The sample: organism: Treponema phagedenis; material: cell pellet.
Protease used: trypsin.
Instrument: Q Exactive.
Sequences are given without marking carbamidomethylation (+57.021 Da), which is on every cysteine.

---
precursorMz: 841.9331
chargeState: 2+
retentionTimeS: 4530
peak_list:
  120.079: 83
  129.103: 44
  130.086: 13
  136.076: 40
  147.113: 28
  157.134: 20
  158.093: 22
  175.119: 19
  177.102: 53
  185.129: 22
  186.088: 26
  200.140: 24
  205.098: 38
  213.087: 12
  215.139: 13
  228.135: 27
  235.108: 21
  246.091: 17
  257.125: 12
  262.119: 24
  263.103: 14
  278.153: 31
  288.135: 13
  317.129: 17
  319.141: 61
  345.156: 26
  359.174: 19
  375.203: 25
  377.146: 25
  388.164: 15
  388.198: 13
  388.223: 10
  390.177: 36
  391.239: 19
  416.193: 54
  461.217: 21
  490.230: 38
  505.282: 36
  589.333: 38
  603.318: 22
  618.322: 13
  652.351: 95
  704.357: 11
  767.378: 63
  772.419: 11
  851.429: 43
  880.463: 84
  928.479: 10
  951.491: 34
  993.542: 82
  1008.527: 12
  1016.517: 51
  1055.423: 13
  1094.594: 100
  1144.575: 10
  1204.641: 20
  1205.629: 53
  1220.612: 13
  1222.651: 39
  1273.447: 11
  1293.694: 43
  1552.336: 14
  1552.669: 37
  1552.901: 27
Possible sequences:
1. GFNAAQTLLDFNLMK: 99%
Modifications: none
Theoretical neutral mass: 1681.8498 Da
Explained intensity: 68%
Bond coverage: 13 of 14
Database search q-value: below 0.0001
Protein: Beta-glucuronidase (uidA, A0AAE6IRN6)
Neutral mass: 1681.852 Da
Assigned peaks: 1094.59 -> y9; 652.35 -> y5; 880.46 -> y7; 120.08 -> F immonium; 993.54 -> y8; 767.38 -> y6; 319.14 -> b3; 1205.63 -> y10-NH3; 177.10 -> a2; 129.10 -> y1-H2O; 1293.69 -> y11; 1222.65 -> y10; 490.23 -> internal LDFN; 205.10 -> b2; 505.28 -> y4; 390.18 -> b4; 278.15 -> y2; 147.11 -> y1; 228.14 -> internal NL; 186.09 -> internal NA; 375.20 -> internal FNL; 377.15 -> internal DFN; 200.14 -> internal NL-CO; 262.12 -> internal FN; 158.09 -> internal NA-CO; 603.32 -> y10-NH3++; 461.22 -> b5; 235.11 -> internal DF-CO; 1204.64 -> y10-H2O; 391.24 -> y3; 359.17 -> internal NLM; 263.10 -> internal DF; 215.14 -> internal TL; 130.09 -> y1-NH3; 257.13 -> internal NAA